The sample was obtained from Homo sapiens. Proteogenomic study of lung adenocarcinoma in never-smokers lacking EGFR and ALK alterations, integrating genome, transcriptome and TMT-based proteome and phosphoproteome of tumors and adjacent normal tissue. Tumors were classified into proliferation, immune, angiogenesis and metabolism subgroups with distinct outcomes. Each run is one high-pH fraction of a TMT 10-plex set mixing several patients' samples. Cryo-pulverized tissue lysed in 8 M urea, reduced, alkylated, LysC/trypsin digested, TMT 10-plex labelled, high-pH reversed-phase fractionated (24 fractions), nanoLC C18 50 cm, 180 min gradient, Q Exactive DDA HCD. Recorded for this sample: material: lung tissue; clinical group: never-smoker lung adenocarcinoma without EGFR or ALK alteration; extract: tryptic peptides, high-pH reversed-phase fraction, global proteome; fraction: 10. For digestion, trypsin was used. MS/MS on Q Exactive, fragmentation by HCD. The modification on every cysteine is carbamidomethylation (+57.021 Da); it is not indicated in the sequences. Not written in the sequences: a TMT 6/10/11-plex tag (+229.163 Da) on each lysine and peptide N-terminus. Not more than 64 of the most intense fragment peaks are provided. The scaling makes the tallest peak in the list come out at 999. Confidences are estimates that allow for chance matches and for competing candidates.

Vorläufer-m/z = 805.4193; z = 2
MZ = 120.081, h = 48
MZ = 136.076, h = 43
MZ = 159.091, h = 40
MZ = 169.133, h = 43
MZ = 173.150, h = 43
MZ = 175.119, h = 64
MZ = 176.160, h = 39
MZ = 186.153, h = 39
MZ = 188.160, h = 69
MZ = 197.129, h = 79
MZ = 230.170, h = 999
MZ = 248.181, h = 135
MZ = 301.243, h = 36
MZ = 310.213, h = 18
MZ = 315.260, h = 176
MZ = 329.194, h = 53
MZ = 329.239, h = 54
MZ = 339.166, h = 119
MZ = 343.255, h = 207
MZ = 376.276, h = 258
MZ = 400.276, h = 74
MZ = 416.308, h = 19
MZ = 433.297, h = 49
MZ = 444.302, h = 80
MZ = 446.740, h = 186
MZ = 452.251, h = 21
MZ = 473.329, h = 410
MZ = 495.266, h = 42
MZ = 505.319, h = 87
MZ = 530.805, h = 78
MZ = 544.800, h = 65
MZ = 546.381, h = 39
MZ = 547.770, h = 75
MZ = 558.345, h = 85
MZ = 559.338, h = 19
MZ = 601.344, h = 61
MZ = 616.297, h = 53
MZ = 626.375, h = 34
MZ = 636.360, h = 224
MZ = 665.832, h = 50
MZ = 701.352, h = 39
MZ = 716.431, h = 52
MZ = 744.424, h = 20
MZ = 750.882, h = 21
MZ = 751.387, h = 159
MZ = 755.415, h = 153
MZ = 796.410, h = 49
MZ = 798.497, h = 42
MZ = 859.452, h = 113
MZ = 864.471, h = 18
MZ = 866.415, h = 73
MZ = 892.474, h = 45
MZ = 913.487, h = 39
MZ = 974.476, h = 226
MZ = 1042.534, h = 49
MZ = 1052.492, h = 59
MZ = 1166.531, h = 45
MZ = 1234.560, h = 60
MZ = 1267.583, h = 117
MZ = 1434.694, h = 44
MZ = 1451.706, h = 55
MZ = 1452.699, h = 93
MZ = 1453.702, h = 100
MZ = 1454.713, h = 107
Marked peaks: {"376.276": "y1 +K", "505.319": "y2 +E", "636.360": "y3 +M", "751.387": "y4 +D", "866.415": "y5 +D", "1052.492": "y6 +W", "1166.531": "y7 +N", "1267.583": "y8 +T", "343.255": "b1 +I", "444.302": "b2 +T", "558.345": "b3 +N", "744.424": "b4 +W", "859.452": "b5 +D", "974.476": "b6 +D", "1234.560": "b8 +ME", "315.260": "a1", "416.308": "a2", "716.431": "a4", "796.410": "parent-H2O(2+)", "159.091": "immonium W", "230.170": "cleaved tag"}
Candidates:
#1 ITNWDDMEK (very strong)
Mods: only the fixed ones; Error: +1.1 ppm; Bonds covered: 8 of 8; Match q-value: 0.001; Observed mass: 1608.824 Da; Termini: one end was not made by the enzyme; Stretches of unproven order: none